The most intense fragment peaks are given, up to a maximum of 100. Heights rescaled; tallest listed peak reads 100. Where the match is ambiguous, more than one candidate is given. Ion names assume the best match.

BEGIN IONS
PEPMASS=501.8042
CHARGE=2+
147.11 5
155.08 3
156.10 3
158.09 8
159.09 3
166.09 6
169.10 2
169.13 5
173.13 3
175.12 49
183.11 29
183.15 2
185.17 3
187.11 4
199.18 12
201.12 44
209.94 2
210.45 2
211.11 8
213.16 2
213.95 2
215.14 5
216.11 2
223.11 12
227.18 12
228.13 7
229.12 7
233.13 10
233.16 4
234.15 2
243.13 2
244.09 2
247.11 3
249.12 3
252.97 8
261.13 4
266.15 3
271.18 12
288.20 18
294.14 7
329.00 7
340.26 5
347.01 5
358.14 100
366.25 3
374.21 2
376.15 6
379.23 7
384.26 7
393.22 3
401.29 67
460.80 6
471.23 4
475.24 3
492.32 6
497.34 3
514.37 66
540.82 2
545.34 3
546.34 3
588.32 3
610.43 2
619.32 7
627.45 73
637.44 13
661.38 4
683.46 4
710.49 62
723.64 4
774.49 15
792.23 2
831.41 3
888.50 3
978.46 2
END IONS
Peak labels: [(158.09, "y1-NH3"), (175.12, "y1"), (199.18, "internal-LI-CO"), (201.12, "a2"), (211.11, "b2-H2O"), (227.18, "internal-LI"), (229.12, "b2"), (233.13, "internal-M(+15.99)L-CO"), (247.11, "internal-VM(+15.99)"), (261.13, "internal-M(+15.99)L"), (271.18, "y2-NH3"), (288.20, "y2"), (340.26, "internal-LIL"), (358.14, "b3-H2O"), (374.21, "internal-M(+15.99)LI"), (376.15, "b3"), (379.23, "y6-NH3 2+"), (384.26, "y3-NH3"), (401.29, "y3"), (471.23, "b4-H2O"), (497.34, "y4-NH3"), (514.37, "y4"), (610.43, "y5-NH3"), (627.45, "y5"), (710.49, "y6-CH4SO"), (774.49, "y6")]
Peptide call: EVM(+15.99)LILIR - very strong, 99%
Mods: oxidation on M3
Formula: C45H83N11O12S
Error: -0.5 ppm
Bond coverage: 6 of 7
From protein: Splicing factor 3B subunit 1 (SF3B1, O75533)
Neutral mass: 1001.594 Da

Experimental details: Species: Homo sapiens. The sample: material: cells; extract: streptavidin pull-down of biotinylated proteins. The proteins were cleaved with trypsin. Instrument used: Q Exactive HF. Processing: isotope clusters collapsed and converted to charge 1; other peaks left as measured.